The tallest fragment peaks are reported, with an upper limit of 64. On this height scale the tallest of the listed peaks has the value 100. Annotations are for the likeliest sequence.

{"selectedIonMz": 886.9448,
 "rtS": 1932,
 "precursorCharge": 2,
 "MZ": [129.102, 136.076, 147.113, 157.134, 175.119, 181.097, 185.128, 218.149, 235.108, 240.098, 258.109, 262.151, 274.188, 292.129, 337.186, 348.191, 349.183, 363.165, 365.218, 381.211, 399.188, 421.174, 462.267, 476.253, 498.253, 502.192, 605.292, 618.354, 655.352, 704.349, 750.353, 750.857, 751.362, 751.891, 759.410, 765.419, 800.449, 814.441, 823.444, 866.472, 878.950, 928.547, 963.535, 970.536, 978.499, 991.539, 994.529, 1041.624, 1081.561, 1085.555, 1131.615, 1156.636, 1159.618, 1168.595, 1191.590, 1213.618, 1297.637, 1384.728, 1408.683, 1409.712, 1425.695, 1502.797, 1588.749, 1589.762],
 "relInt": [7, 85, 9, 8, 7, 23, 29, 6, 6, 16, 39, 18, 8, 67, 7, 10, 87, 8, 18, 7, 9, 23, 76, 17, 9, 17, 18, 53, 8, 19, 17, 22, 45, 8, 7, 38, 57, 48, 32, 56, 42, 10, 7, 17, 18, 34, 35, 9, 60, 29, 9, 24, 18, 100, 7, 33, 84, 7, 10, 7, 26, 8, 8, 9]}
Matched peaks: y1 = 175.119; y2 = 262.151; y3 = 349.183; y4 = 462.267; y6 = 618.354; y7 = 765.419; y8 = 866.472; y9 = 994.529; y10 = 1081.561; y11 = 1168.595; y12 = 1297.637; y13 = 1425.695; y14 = 1588.749; b2 = 185.128; b3 = 348.191; b4 = 476.253; b5 = 605.292; y13-H2O++ = 704.349; a2 = 157.134; internal-AY = 235.108; internal-QE-H2O = 240.098; internal-QE = 258.109; internal-YQ = 292.129; internal-AYQ = 363.165; internal-YQE = 421.174; immonium Y = 136.076; y14 13C = 1589.762
Peptide candidates:
#1 IAYQESSQTFGVISSR | almost certain, 99%
Mods: none; Share of listed intensity explained: 60%; Cleavages seen: 13 of 15; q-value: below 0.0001; Taxon: Nezara viridula; Measured neutral mass: 1771.875 Da

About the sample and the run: Sample: Nezara viridula. Recorded for this sample: material: salivary glands; sex and stage: mature female; extract: soluble protein extract, trypsin digest. The proteins had been digested by trypsin. The instrument in this experiment was Q Exactive Plus.